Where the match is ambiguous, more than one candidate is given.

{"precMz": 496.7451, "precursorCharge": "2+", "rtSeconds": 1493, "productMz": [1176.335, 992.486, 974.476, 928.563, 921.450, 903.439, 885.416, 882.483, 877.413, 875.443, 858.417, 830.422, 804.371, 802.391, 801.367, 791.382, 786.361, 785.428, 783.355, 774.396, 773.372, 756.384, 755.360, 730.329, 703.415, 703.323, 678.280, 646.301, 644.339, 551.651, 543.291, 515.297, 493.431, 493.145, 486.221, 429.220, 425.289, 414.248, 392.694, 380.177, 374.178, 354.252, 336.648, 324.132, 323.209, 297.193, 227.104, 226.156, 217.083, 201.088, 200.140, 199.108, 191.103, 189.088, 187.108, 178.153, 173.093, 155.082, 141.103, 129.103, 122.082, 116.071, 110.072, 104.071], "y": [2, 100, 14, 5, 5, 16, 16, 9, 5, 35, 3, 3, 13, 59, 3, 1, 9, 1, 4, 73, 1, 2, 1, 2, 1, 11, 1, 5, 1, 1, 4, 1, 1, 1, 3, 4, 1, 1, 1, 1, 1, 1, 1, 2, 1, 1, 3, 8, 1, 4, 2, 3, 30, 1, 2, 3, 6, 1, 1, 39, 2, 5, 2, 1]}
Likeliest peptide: REKECGVTA
Reliability: 99%
PTMs: none; Calculated monoisotopic mass: 991.4757 Da; Precursor mass error: -0.0 ppm; Share of listed intensity explained: 63%; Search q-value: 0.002; Observed mass: 991.476 Da; Stretches of unproven order: R1-K3
Ions assigned:
191.103 y2 +TA
414.248 b3 +REK
543.291 b4 +E
646.301 b5 +C
703.323 b6 +G
802.391 b7 +V
903.439 b8 +T
173.093 y2-H2O
392.694 b7-H2O(2+)
515.297 a4
774.396 a7
875.443 a8
992.486 prec

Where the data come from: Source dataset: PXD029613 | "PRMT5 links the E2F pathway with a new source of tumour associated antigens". The sample under study is from Homo sapiens. Sample details: strain: HCT116; material: colon cancer cells. No enzymatic digestion preceded the measurement of these peptides. Instrument used: Orbitrap Fusion Lumos.